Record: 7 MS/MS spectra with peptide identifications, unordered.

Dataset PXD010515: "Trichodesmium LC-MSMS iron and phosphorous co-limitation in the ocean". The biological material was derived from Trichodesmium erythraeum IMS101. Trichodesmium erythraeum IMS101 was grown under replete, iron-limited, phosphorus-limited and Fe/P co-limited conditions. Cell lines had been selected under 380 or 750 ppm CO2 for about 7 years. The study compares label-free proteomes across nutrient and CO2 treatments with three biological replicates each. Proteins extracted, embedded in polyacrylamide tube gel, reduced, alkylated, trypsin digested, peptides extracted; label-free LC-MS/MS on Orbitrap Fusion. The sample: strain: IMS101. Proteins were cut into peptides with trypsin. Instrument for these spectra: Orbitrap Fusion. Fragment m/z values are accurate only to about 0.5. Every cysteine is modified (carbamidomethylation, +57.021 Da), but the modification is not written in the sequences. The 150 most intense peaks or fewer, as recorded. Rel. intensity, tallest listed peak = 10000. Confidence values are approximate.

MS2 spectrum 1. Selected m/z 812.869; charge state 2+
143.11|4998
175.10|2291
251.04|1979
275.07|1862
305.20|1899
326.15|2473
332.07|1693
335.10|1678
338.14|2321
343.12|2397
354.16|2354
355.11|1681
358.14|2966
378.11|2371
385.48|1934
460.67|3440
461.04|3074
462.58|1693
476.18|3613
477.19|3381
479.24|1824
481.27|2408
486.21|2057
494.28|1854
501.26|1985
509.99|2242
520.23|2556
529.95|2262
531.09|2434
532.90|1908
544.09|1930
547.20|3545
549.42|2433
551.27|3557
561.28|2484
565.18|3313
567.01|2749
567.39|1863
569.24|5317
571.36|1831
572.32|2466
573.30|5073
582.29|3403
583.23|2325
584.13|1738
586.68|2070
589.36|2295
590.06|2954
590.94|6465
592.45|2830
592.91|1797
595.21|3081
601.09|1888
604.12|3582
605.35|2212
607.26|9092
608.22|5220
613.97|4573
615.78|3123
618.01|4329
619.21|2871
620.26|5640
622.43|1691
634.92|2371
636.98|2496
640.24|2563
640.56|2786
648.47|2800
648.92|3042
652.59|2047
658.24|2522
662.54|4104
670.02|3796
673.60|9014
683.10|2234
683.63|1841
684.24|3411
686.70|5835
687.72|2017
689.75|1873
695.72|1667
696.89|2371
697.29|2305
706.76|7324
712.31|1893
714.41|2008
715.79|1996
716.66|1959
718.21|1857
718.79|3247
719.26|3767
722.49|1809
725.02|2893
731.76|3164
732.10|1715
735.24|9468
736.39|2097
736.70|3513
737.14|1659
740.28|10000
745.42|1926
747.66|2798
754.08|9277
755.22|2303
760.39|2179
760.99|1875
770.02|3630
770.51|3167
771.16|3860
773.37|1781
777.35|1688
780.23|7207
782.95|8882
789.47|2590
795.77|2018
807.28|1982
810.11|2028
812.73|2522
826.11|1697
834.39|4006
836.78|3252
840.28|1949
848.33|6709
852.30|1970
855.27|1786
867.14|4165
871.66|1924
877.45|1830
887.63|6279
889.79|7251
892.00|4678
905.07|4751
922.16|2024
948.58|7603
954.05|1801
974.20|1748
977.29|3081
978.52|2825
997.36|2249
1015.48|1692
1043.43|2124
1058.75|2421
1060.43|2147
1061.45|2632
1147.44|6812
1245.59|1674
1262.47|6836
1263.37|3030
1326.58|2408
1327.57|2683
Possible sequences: {"AVQDSM[Oxidation]ELQMTAER": 0.90}
Elemental formula: C64H109N19O26S2
Calculated monoisotopic mass: 1623.7233 Da
Matched intensity: 11%
Precursor neutral mass: 1623.723 Da
Fragment annotation: 735.24 y6 | 607.26 y5 | 848.33 y7 | 143.11 a2 | 476.18 y4 | 977.29 y8 | 358.14 y3-NH3 | 1326.58 y11 | 175.10 y1 | 736.39 y6 iso1 | 501.26 b5 | 777.35 b7 or y13^2

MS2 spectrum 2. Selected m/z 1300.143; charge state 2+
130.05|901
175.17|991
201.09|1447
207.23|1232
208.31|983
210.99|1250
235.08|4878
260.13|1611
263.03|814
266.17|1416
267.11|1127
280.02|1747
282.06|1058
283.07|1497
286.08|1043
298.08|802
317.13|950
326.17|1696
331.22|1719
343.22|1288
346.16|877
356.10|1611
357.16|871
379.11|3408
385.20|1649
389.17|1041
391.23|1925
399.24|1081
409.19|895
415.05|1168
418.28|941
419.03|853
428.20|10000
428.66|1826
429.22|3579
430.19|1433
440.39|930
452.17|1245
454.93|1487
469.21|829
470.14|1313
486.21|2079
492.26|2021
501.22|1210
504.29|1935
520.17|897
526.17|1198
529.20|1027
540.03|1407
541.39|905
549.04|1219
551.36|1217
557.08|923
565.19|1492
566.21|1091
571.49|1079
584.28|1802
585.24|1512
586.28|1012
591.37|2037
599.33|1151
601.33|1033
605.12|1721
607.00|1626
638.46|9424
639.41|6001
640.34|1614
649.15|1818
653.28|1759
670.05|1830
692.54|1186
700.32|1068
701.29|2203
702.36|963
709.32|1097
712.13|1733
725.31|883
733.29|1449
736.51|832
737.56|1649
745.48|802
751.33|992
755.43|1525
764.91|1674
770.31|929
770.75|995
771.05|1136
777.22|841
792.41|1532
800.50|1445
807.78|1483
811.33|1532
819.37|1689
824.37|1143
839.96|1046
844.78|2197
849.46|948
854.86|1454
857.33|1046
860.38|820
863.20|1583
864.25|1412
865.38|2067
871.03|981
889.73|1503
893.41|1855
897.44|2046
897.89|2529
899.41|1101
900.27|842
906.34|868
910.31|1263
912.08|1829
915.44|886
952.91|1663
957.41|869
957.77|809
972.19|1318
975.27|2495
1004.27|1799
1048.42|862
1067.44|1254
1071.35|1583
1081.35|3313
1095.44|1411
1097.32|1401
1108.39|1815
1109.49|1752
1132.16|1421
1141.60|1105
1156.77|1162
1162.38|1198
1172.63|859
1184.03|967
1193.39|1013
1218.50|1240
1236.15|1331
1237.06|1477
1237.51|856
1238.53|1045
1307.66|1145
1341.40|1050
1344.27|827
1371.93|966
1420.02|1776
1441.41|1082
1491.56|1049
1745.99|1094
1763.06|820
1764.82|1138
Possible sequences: {"AYVEGSDDPEVSLENQEVPLPAIK": 0.90}
Elemental formula: C114H179N27O42
Calculated monoisotopic mass: 2598.2701 Da
Matched intensity: 18%
Precursor neutral mass: 2598.271 Da
Fragment annotation: 428.20 y4 | 638.46 y6 | 235.08 b2 | 492.26 a5 | 331.22 y3 | 819.37 b8-H2O | 737.56 y7 | 260.13 y2 | 207.23 a2 | 1162.38 b11 | 1491.56 b14 | 541.39 y5 | 520.17 b5 | 906.34 a9 | 1237.51 y11 | 1763.06 y16

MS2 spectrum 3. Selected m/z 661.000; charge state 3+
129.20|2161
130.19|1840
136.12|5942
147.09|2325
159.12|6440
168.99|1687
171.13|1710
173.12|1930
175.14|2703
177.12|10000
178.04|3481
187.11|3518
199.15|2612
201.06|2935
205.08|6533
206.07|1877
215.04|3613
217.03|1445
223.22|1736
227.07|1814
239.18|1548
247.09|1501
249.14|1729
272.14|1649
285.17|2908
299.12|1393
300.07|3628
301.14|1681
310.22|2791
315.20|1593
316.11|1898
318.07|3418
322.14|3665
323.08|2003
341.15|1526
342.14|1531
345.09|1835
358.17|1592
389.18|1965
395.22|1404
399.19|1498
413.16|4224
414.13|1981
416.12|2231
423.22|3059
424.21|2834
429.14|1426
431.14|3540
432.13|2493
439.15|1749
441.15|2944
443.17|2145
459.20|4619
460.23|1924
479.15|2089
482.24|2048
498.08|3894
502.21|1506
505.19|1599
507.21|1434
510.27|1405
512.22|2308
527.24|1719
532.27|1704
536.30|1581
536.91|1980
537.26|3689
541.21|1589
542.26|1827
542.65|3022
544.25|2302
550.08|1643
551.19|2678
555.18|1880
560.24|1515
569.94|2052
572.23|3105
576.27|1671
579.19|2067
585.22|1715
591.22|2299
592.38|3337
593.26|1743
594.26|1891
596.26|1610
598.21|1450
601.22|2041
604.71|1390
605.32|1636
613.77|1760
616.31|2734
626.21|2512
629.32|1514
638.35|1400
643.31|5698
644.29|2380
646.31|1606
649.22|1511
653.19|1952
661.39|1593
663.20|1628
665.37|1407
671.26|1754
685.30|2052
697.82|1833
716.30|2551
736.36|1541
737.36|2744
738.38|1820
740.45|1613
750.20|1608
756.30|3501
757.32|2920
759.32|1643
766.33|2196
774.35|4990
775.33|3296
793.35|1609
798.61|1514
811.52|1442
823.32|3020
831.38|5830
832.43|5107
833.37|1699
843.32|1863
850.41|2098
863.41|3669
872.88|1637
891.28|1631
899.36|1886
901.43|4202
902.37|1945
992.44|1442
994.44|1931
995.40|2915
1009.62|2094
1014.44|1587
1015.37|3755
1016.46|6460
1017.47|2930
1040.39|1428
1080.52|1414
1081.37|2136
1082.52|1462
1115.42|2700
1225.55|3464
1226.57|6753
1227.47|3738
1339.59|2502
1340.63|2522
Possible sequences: {"VDDSLIIGSSYGMAIHFR": 0.99}
Elemental formula: C88H137N23O27S
Calculated monoisotopic mass: 1979.9775 Da
Matched intensity: 16%
Precursor neutral mass: 1979.978 Da
Fragment annotation: 136.12 imm. Y | 831.38 y7 | 643.31 y5 or b6 | 774.35 y6 | 459.20 y3 | 322.14 y2 | 215.04 b2 | 187.11 a2 | 756.30 b7 or y6-H2O | 1225.55 y11 | 572.23 y4 | 175.14 y1 | 512.22 b5-H2O | 994.44 y8 | 460.23 y3 iso1 | 541.21 y9^2

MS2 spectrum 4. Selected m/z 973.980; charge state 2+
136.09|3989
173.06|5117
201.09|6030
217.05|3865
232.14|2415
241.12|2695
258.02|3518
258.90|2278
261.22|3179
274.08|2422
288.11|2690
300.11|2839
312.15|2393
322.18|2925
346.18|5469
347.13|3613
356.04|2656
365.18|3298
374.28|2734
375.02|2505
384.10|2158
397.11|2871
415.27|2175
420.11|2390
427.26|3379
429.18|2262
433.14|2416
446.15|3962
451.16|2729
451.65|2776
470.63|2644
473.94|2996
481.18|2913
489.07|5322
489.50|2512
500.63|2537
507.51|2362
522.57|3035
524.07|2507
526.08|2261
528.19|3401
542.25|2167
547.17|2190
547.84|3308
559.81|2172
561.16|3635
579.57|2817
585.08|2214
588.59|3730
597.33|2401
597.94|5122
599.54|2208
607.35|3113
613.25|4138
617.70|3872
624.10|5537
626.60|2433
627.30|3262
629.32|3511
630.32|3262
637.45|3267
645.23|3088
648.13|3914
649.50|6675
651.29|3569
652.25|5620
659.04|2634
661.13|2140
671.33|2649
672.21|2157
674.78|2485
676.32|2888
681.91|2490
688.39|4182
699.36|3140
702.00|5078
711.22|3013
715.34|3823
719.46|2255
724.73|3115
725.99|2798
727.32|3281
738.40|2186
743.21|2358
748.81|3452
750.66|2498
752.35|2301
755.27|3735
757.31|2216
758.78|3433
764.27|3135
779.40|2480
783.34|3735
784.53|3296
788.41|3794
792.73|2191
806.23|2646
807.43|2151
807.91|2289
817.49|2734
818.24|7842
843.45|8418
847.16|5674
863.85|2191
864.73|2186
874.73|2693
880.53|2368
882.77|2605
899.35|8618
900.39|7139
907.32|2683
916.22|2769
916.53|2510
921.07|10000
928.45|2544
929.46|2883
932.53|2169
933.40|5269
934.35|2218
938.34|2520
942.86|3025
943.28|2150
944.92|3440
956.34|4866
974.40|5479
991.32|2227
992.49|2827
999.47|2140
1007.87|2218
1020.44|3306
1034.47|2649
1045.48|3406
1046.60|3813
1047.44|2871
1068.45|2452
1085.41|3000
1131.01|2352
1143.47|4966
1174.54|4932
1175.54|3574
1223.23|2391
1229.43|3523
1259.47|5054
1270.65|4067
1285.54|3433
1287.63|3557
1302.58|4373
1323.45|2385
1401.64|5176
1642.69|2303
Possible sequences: {"SISEEVQEIDEKNDLAK": 0.99}
Elemental formula: C81H135N21O34
Calculated monoisotopic mass: 1945.9480 Da
Matched intensity: 15%
Precursor neutral mass: 1945.945 Da
Fragment annotation: 201.09 b2 | 1401.64 y12 | 173.06 a2 | 1259.47 b11 | 1174.54 y10 | 1302.58 y11 | 688.39 y6 | 446.15 y4 | 755.27 b7-H2O | 1175.54 y10 iso1 | 1045.48 y9 | 528.19 b5-H2O | 645.23 b6 | 817.49 y7 | 288.11 b3 | 671.33 y6-NH3 | 1642.69 y14-NH3 | 429.18 y4-NH3 | 932.53 y8 | 542.25 y5-H2O

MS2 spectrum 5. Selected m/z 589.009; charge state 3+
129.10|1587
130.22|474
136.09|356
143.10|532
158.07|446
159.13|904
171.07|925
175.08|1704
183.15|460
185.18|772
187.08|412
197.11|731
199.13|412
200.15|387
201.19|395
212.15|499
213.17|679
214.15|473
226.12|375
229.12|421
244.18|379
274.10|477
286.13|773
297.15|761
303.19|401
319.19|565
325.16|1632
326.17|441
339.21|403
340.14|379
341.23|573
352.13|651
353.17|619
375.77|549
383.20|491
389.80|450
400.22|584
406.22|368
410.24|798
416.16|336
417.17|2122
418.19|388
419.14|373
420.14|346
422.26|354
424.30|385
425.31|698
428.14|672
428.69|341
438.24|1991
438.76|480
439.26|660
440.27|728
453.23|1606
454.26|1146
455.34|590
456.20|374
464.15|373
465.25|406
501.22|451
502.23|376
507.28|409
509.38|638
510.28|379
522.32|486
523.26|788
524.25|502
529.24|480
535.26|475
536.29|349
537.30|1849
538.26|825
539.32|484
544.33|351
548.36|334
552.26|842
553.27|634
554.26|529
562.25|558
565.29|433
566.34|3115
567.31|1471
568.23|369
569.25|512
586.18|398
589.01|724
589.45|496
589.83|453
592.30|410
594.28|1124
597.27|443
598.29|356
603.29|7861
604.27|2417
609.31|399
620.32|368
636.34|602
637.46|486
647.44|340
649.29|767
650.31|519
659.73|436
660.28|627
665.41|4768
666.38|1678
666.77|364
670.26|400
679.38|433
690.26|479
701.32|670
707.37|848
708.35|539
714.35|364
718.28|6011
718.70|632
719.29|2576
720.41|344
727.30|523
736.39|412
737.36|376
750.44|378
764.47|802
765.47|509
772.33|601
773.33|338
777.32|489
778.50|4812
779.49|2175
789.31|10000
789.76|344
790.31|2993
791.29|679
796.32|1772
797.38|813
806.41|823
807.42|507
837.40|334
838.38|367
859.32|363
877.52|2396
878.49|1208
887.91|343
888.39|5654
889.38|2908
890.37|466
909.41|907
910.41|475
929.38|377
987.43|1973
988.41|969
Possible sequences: {"VLKPGGILVVADWNQR": 0.99}
Elemental formula: C81H133N23O21
Calculated monoisotopic mass: 1764.0046 Da
Matched intensity: 47%
Precursor neutral mass: 1764.005 Da
Fragment annotation: 789.31 y6 | 603.29 y4 | 718.28 y5 | 888.39 y7 | 778.50 b8 | 665.41 b7 | 889.38 y7 iso1 | 604.27 y4 iso1 | 877.52 b9 | 779.49 b8 iso1 | 417.17 y3 | 438.24 b4 | 987.43 y8 | 796.32 b15^2 | 175.08 y1 | 666.38 b7 iso1 | 878.49 b9 iso1 | 988.41 y8 iso1 | 171.07 b3^2 | 159.13 imm. W | 552.26 b6 | 213.17 b2 | 341.23 b3 | 303.19 y2 | 418.19 y3 iso1

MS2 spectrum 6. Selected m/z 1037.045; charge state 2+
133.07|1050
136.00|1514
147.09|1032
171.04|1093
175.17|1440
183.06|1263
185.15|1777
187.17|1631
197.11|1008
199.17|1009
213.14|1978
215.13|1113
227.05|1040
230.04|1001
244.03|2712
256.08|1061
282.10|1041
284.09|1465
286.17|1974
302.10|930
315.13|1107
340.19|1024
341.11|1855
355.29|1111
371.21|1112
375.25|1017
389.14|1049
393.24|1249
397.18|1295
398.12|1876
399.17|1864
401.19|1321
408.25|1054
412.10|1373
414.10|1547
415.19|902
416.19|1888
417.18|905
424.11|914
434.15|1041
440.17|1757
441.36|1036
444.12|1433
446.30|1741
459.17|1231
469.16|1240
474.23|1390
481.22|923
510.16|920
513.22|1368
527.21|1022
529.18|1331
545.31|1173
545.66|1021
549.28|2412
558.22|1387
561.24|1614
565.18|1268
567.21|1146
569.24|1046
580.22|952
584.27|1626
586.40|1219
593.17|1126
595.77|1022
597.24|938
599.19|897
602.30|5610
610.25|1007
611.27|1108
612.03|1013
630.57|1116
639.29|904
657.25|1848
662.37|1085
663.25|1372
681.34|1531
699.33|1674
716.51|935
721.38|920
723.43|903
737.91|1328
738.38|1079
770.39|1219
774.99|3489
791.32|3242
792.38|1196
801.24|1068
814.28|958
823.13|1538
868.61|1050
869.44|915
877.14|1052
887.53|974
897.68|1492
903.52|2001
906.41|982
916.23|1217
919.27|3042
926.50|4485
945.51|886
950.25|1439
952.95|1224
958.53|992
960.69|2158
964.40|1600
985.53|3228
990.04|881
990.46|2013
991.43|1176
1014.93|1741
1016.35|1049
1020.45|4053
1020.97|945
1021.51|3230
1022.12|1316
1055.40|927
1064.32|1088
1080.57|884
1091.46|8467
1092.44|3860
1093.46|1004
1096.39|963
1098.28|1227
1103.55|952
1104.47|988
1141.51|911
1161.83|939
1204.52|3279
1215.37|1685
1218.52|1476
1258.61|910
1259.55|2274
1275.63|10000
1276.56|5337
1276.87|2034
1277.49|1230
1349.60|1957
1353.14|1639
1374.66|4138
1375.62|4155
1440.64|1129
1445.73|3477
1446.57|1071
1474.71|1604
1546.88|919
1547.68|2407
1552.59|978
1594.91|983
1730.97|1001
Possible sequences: {"LVADQTAVAIANDELSSSLR": 0.99}
Elemental formula: C87H149N25O33
Calculated monoisotopic mass: 2072.0750 Da
Matched intensity: 33%
Precursor neutral mass: 2072.075 Da
Fragment annotation: 1275.63 y12 | 1091.46 y10 | 1276.56 y12 iso1 | 1375.62 y13 iso1 | 1374.66 y13 | 1020.45 y9 | 1092.44 y10 iso1 | 1445.73 y14 | 1204.52 y11 | 791.32 y7 | 549.28 y5 | 213.14 b2 | 399.17 b4 | 185.15 a2 | 699.33 b7 | 681.34 b7-H2O | 284.09 b3 | 175.17 y1 | 770.39 a8 | 792.38 y7 iso1 | 371.21 a4 | 611.27 b6-NH3 | 662.37 y6 | 1446.57 y14 iso1 | 256.08 a3 | 527.21 b5 | 375.25 y3 | 610.25 b6-H2O | 906.41 y8 | 510.16 b5-NH3 | 1546.88 y15 | 869.44 b9 | 1258.61 y12-NH3 | 723.43 y14^2

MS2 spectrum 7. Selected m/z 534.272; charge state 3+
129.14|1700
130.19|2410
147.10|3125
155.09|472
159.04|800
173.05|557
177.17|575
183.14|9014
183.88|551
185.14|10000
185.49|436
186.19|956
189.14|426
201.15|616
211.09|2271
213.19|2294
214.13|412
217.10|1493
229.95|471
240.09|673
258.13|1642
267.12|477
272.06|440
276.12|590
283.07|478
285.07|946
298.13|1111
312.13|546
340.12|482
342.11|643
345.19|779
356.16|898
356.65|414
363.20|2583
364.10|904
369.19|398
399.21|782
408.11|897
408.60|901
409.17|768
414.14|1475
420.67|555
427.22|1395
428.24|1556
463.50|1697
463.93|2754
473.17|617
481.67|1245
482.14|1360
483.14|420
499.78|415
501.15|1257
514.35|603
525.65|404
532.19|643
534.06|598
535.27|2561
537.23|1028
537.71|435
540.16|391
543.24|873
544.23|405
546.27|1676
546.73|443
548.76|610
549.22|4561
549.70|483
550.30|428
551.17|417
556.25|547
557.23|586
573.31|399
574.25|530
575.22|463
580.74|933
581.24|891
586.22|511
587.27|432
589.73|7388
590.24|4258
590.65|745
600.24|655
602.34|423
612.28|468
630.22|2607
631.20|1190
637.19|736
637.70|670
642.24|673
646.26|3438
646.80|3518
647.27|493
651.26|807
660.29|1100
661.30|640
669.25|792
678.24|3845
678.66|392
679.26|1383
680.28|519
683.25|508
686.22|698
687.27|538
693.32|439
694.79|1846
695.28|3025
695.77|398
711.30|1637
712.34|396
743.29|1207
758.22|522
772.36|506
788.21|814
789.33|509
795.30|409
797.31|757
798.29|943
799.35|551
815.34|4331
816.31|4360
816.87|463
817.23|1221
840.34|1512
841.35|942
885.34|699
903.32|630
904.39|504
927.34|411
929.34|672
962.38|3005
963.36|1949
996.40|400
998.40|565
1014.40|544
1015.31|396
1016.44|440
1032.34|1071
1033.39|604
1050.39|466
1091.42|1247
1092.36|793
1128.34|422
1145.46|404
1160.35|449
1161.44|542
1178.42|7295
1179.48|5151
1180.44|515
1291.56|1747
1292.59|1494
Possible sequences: {"VLPLSEFHEWSEK": 0.99}
Elemental formula: C75H109N17O22
Calculated monoisotopic mass: 1599.7933 Da
Matched intensity: 44%
Precursor neutral mass: 1599.794 Da
Fragment annotation: 185.14 a2 | 589.73 y9^2 | 1178.42 y9 | 1179.48 y9 iso1 | 549.22 y4 | 815.34 y6 | 678.24 y5 | 646.26 y10^2 | 147.10 y1 | 695.28 y11^2 | 962.38 y7 | 363.20 y3 | 213.19 b2 | 963.36 y7 iso1 | 1291.56 y10 | 129.14 y1-H2O | 546.27 y8^2 | 258.13 y2-H2O | 1292.59 y10 iso1 | 482.14 y7^2 | 1091.42 y8 | 660.29 y5-H2O | 537.23 y8-H2O^2 | 798.29 y6-NH3 | 580.74 y9-H2O^2 | 364.10 y3 iso1 | 408.60 y6^2 | 159.04 imm. W | 1092.36 y8 iso1 | 345.19 y3-H2O | 532.19 y4-NH3 | 276.12 y2 | 799.35 y6-NH3 iso1